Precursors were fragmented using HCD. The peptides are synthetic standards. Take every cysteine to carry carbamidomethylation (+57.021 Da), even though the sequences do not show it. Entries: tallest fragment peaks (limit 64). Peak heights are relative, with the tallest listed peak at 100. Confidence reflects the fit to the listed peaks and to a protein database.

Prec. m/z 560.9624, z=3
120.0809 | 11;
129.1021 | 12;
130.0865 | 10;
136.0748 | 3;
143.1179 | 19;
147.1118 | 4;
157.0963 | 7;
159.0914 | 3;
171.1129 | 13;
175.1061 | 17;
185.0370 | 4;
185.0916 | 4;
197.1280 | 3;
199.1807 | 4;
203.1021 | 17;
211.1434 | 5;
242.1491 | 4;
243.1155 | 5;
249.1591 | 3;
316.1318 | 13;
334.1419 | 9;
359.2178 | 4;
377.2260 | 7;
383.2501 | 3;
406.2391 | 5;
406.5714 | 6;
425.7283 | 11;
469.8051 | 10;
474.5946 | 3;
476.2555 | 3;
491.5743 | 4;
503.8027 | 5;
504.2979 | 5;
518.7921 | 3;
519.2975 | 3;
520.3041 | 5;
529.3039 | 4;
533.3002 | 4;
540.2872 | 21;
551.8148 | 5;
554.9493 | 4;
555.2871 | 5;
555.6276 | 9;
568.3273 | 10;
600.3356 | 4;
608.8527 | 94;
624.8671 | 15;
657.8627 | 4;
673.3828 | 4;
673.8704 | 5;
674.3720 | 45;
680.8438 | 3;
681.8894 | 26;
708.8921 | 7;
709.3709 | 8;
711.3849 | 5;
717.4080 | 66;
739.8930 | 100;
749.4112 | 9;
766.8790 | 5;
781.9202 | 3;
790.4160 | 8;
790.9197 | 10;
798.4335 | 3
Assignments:
| m/z | ion |
|---|---|
| 608.8527 | y10 2+ |
| 674.3720 | y11 2+ |
| 739.8930 | y12 2+ |
| 790.4160 | y13 2+ |
| 203.1021 | b2 |
| 334.1419 | b3 |
| 551.8148 | y9-NH3 2+ |
| 600.3356 | y10-NH3 2+ |
| 185.0916 | b2-H2O |
| 316.1318 | b3-H2O |
| 175.1061 | a2 |
| 555.2871 | precursor-NH3 3+ |
| 129.1021 | internal-VG-CO |
| 157.0963 | internal-VG |
| 120.0809 | imm. F |
| 790.9197 | y13 2+ isotope |
ID: TTMMPCLLRVGVFR 0.90
Elemental formula: C73H125N21O18S3
Error: -1.2 ppm
Share of listed intensity explained: 49%
Residues the ladder does not order: P5-R14